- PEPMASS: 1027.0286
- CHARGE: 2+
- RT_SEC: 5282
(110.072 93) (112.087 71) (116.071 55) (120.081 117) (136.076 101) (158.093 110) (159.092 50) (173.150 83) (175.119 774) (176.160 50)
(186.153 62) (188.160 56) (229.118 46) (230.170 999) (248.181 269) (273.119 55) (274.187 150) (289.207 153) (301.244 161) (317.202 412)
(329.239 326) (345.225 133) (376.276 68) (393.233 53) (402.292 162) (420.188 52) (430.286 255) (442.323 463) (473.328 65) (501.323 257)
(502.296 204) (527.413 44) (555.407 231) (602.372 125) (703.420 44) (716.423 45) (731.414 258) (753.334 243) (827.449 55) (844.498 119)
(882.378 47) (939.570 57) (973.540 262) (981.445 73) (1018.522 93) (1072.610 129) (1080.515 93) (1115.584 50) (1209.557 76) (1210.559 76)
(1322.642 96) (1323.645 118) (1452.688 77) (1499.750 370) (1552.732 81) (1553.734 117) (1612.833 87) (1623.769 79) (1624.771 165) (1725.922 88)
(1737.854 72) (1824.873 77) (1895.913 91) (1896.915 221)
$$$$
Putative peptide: [+229.1629]-SLATELEVVEGMQFDR
Match confidence: 99%
Formula: C86[13C]4H146N21[15N]O30S; Monoisotopic mass: 2052.0400 Da; Precursor error: +1.3 ppm; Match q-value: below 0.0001; Species: Synechococcus sp.; Precursor neutral mass: 2052.043 Da; Order not shown by the fragments: G11-D15
Fragment matches: {"tag ion": 230.170, "y1": 175.119, "b1": 317.202, "b7": 973.540, "b5": 731.414, "b3": 501.323, "b2": 430.286, "y6": 753.334, "a2": 402.292, "a1": 289.207, "b8": 1072.610, "b4": 602.372, "b6": 844.498, "y11 13C": 1323.645, "y13 13C": 1553.734, "imm. F": 120.081, "y1-NH3": 158.093, "y11": 1322.642, "precursor-NH3++": 1018.522, "y9": 1080.515, "y13": 1552.732, "y14": 1623.769, "y10 13C": 1210.559, "y10": 1209.557, "y8": 981.445, "imm. R-NH3": 112.087, "a3": 473.328, "y2-NH3": 273.119, "y3-NH3": 420.188, "y7": 882.378, "internal EV": 229.118, "a5": 703.420}
Apparently also in the isolation window: [+229.1629]-VLLPTGEWQLADVEVR [z=2] - y2 274.187, b2 442.323, y4 502.296, b3 555.407, b7 939.570, y9 1115.584, y13 1499.750, y14 1612.833, y15 1725.922

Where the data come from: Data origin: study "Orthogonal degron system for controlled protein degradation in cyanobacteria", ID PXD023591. Sampled organism(s): Synechococcus elongatus PCC 7942 = FACHB-805. The sample: strain: PCC 7942; method: TMT labelling, nanoLC-MS/MS Q Exactive HF-X, HCD DDA; mixed conditions: uninduced, 2 h induced, 4 h induced degron system (3 replicates each). The proteins underwent trypsin digestion.